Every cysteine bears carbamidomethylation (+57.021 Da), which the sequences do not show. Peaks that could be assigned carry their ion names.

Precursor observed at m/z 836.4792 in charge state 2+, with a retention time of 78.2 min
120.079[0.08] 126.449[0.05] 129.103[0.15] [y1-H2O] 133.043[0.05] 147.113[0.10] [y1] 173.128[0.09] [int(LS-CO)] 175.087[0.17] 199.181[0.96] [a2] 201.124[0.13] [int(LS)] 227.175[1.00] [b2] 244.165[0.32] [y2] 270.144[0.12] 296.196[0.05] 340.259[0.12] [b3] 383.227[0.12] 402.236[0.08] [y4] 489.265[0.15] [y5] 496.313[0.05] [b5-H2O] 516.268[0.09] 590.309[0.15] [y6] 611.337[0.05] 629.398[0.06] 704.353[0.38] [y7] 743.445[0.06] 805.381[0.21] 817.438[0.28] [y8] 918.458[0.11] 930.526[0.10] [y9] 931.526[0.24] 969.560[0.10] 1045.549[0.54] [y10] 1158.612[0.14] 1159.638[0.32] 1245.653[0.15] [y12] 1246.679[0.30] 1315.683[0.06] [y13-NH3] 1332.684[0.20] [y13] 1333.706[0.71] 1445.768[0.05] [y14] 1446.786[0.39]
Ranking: {"LILSSLDLLNTSSAPK": "99%"}
Modifications: none
Theoretical neutral mass: 1670.9455 Da
Error: -1.0 ppm
Matched intensity: 60%
Cleavages seen: 12 of 15
Protein: Uncharacterized protein (SMACR_07879, A0A8S8ZDV0)
Position in protein: 649-664
Taxon: Sordaria macrospora

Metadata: Source species: Sordaria macrospora. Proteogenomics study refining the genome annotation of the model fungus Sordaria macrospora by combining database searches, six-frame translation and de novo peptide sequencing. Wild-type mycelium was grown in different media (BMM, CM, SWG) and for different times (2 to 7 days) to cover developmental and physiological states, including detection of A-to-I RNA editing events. Recorded for this sample: strain: R19027 (wild type); genotype: wild type; genome: PRJNA391581; material: mycelium; time: 7 days; medium: BMM liquid medium; method: trypsin digestion, pH 8. The peptides come from proteins digested with trypsin.